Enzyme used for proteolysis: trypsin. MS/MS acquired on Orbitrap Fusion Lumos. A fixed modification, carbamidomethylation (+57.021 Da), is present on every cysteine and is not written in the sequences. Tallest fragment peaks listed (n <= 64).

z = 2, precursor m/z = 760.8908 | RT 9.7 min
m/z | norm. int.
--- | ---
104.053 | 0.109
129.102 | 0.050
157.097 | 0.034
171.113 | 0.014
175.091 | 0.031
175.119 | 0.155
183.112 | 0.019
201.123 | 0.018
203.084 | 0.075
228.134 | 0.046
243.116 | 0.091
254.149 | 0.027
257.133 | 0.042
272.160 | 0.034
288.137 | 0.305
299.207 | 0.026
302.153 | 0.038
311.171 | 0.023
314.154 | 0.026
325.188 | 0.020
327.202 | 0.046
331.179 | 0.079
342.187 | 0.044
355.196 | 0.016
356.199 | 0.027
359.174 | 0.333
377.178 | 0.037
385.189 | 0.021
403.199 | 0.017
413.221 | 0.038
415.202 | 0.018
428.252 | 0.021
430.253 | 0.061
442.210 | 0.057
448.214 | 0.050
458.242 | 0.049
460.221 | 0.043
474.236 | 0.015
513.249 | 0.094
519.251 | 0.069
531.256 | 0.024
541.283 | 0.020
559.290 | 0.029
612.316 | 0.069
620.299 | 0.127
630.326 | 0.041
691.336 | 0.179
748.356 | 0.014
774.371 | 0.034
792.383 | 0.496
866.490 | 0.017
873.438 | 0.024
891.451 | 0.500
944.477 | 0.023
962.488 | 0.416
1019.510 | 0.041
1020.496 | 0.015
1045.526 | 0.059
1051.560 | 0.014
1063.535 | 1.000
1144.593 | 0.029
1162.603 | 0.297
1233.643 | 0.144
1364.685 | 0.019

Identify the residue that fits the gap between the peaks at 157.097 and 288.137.
Between the peaks lies a gap of 131.040, matching methionine (M), for which the residue mass is 131.040.

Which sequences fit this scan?
  GVMAVTAVTATAASDR: 99%

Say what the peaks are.
| m/z | ion |
|---|---|
| 104.05 | Imm-M |
| 129.10 | a2 |
| 157.10 | b2 |
| 171.11 | int AV |
| 175.09 | int MA-CO |
| 175.12 | y1 |
| 183.11 | int VT-H2O |
| 201.12 | int VT |
| 203.08 | int MA |
| 254.15 | int AVT-H2O |
| 272.16 | int AVT |
| 288.14 | b3 |
| 302.15 | int VMA |
| 331.18 | a4 |
| 359.17 | b4 |
| 377.18 | y3 |
| 403.20 | int MAVT |
| 448.21 | y4 |
| 458.24 | b5 |
| 519.25 | y5 |
| 541.28 | b6-H2O |
| 559.29 | b6 |
| 612.32 | b7-H2O |
| 620.30 | y6 |
| 630.33 | b7 |
| 691.34 | y7 |
| 774.37 | y8-H2O |
| 792.38 | y8 |
| 873.44 | y9-H2O |
| 891.45 | y9 |
| 944.48 | y10-H2O |
| 962.49 | y10 |
| 1045.53 | y11-H2O |
| 1063.54 | y11 |
| 1144.59 | b13 |
| 1162.60 | y12 |
| 1233.64 | y13 |
| 1364.69 | y14 |

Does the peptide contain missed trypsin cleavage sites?
There are none.

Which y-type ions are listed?
y1, y3, y4, y5, y6, y7, y8, y9, y10, y11, y12, y13 and y14.